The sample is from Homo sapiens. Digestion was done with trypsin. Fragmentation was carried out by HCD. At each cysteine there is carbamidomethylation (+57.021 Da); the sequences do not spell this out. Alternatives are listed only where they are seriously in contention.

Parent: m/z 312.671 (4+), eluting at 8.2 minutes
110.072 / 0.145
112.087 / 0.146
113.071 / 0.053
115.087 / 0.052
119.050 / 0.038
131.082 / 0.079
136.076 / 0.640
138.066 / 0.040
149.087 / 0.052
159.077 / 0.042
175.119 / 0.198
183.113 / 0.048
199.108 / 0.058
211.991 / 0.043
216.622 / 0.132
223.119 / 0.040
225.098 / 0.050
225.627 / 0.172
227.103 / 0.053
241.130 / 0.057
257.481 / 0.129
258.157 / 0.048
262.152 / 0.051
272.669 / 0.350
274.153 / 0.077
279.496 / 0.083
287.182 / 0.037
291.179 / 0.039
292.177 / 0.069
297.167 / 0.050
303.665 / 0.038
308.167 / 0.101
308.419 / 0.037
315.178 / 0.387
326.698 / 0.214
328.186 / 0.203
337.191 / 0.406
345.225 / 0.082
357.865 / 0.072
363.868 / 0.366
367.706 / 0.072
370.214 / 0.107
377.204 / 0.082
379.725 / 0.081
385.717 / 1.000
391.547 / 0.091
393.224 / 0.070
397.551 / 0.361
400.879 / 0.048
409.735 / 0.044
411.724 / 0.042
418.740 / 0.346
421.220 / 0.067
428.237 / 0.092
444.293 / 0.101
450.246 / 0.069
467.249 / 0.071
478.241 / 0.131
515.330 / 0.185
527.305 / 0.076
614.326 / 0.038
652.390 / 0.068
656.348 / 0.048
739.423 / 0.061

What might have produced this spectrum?
GTRYPEVNRR 0.99

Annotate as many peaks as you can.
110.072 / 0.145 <?>
112.087 / 0.146 <imm R-NH3>
113.071 / 0.053 <?>
115.087 / 0.052 <?>
119.050 / 0.038 <?>
131.082 / 0.079 <a2+>
136.076 / 0.640 <imm Y>
138.066 / 0.040 <?>
149.087 / 0.052 <b3-H2O++>
159.077 / 0.042 <b2+>
175.119 / 0.198 <y1+>
183.113 / 0.048 <?>
199.108 / 0.058 <PE-CO internal>
211.991 / 0.043 <?>
216.622 / 0.132 <?>
223.119 / 0.040 <?>
225.098 / 0.050 <?>
225.627 / 0.172 <?>
227.103 / 0.053 <PE internal>
241.130 / 0.057 <?>
257.481 / 0.129 <y6+++>
258.157 / 0.048 <TR internal>
262.152 / 0.051 <?>
272.669 / 0.350 <y4++>
274.153 / 0.077 <?>
279.496 / 0.083 <?>
287.182 / 0.037 <a3+>
291.179 / 0.039 <?>
292.177 / 0.069 <?>
297.167 / 0.050 <b3-H2O+>
303.665 / 0.038 <?>
308.167 / 0.101 <parent-H2O++++>
308.419 / 0.037 <parent-H2O++++ M+1>
315.178 / 0.387 <b3+>
326.698 / 0.214 <?>
328.186 / 0.203 <y5-H2O++>
337.191 / 0.406 <y5++>
345.225 / 0.082 <?>
357.865 / 0.072 <?>
363.868 / 0.366 <y8+++>
367.706 / 0.072 <?>
370.214 / 0.107 <?>
377.204 / 0.082 <y6-NH3++>
379.725 / 0.081 <?>
385.717 / 1.000 <y6++>
391.547 / 0.091 <?>
393.224 / 0.070 <?>
397.551 / 0.361 <y9+++>
400.879 / 0.048 <?>
409.735 / 0.044 <?>
411.724 / 0.042 <?>
418.740 / 0.346 <?>
421.220 / 0.067 <TRY internal>
428.237 / 0.092 <y3-NH3+>
444.293 / 0.101 <?>
450.246 / 0.069 <a4+>
467.249 / 0.071 <y7++>
478.241 / 0.131 <b4+>
515.330 / 0.185 <?>
527.305 / 0.076 <y4-NH3+>
614.326 / 0.038 <?>
652.390 / 0.068 <?>
656.348 / 0.048 <y5-NH3+>
739.423 / 0.061 <?>

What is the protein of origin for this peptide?
Death domain-associated protein 6 (DAXX, Q9UER7), residues 261 to 270.

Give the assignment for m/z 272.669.
The ion at m/z 272.669 is y4++, corresponding to the last 4 residues (VNRR), charge 2+.